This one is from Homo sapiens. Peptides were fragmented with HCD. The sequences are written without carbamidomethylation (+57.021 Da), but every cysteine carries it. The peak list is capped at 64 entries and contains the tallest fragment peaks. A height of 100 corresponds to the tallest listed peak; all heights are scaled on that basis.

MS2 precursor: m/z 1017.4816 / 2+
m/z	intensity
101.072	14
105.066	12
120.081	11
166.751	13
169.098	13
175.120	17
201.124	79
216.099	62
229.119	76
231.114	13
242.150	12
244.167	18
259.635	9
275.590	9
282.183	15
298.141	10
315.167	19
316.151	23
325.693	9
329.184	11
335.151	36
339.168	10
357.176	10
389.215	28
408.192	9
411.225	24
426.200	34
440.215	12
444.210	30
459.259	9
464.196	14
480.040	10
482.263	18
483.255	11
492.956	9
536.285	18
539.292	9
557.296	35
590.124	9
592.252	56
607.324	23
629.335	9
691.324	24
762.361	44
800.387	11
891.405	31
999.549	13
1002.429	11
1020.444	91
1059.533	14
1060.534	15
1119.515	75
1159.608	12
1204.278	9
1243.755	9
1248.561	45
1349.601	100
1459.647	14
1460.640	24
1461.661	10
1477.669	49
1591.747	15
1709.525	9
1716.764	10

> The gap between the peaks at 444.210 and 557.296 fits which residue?
The spacing of 113.086 matches leucine or isoleucine (L/I), whose residue mass is 113.084.

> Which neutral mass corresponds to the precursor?
2032.949 Da [(m/z − 1.00728) × 2].

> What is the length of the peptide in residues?
It has 17 residues.

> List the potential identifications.
DLSQLQTEVEEAVQECR, 99%

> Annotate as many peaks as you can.
imm. Q: 101.072
y1: 175.120
a2: 201.124
SQ internal: 216.099
b2: 229.119
QL internal: 242.150
b3-H2O: 298.141
b3: 316.151
LSQ internal: 329.184
y2: 335.151
VQE-H2O internal: 339.168
VQE internal: 357.176
b4-H2O: 426.200
b4: 444.210
y3: 464.196
b5-H2O: 539.292
b5: 557.296
y4: 592.252
y5: 691.324
y6: 762.361
y7: 891.405
y8-H2O: 1002.429
y8: 1020.444
y9: 1119.515
y10: 1248.561
y11: 1349.601
y12-H2O: 1459.647
y12-NH3: 1460.640
y12: 1477.669

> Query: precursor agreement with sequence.
With a calculated m/z of 1017.4759, the error comes to +5.7 ppm.

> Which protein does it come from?
Myosin-7 (MYH7, P12883), residues 1733 to 1749.

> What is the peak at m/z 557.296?
Assignment for m/z 557.296: b5, i.e. the first 5 residues (DLSQL), charge 1+.

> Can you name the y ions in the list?
y1, y2, y3, y4, y5, y6, y7, y8, y9, y10, y11 and y12.